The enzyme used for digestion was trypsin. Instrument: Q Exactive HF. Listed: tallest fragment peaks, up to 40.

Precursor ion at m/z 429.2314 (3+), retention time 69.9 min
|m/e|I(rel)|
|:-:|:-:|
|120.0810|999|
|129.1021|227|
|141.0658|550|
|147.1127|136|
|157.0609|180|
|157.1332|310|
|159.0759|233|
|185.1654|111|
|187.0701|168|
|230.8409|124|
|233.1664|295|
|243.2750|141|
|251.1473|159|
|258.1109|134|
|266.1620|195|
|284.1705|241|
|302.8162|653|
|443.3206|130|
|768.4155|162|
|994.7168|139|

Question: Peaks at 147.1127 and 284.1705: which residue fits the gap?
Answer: The gap equals 137.0578 and corresponds to histidine (H), which has a residue mass of 137.0589.

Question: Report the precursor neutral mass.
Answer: That works out to 1284.672 Da: (m/z − 1.00728) × 3.

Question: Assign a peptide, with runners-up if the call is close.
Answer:
  ADAIFIEELHK (confidence 99%)

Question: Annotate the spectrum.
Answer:
mz,ion
120.08,Imm-F
284.17,y2
159.08,a2
129.10,y1-H2O
266.16,y2-H2O
187.07,b2
768.42,y6
147.11,y1
258.11,b3

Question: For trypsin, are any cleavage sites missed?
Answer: None were missed.